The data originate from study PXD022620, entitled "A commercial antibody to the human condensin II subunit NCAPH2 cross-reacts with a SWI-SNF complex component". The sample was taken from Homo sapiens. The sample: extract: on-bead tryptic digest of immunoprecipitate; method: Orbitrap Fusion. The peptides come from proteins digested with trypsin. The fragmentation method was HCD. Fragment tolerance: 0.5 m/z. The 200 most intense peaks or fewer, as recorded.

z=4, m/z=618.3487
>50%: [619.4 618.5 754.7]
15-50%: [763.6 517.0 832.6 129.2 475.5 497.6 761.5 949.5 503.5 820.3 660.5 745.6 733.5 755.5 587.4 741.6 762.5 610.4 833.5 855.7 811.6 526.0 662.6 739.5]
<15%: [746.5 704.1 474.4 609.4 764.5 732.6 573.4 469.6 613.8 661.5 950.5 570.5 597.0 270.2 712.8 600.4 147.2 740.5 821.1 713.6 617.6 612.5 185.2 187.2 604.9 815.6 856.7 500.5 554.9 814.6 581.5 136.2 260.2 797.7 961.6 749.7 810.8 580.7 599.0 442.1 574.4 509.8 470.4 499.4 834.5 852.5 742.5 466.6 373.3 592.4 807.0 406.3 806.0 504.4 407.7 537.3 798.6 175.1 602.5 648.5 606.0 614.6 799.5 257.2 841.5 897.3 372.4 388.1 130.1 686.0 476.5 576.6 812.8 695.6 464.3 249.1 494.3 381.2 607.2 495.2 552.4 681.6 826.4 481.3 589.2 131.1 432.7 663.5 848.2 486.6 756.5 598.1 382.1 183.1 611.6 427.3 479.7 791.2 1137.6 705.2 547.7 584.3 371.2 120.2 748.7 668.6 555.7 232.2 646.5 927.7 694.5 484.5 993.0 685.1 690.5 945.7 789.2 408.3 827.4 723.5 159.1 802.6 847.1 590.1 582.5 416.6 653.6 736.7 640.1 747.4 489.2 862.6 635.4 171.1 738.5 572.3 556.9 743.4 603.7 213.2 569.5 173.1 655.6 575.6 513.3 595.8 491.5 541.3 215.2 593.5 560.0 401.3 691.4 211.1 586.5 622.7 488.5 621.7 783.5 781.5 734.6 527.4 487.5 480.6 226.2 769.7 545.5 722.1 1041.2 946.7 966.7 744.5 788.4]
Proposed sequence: KKIVASSHDHGYTTLATSVTLLK
Estimated probability: 0.99
Modified residues: none
Precursor error: +2.7 ppm
Share of listed intensity explained: 23%
Bonds covered: 12 of 22
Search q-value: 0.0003
From protein: Isoform B of SWI/SNF-related matrix-associated actin-dependent regulator of chromatin subfamily B member 1 (SMARCB1, Q12824-2)
Location: 61-83
Protein's organism: Homo sapiens
Measured neutral mass: 2469.366 Da
Residues the ladder does not order: I3-D9, H10-Y12
What each peak is: y1-H2O or b2++ (129.2), imm. Y (136.2), y1 (147.2), b2 (257.2), y2 (260.2), y3 (373.3), y4 (474.4), y5 (573.4), y6 (660.5), y6 13C (661.5), b12++ (662.6), b14-H2O++ (754.7), y7 (761.5), y7 13C (762.5), b14++ (763.6), b15++ (820.3), y8 (832.6), b16++ (855.7), y9-H2O (927.7), y9 (945.7), b18++ (949.5), b9 (966.7)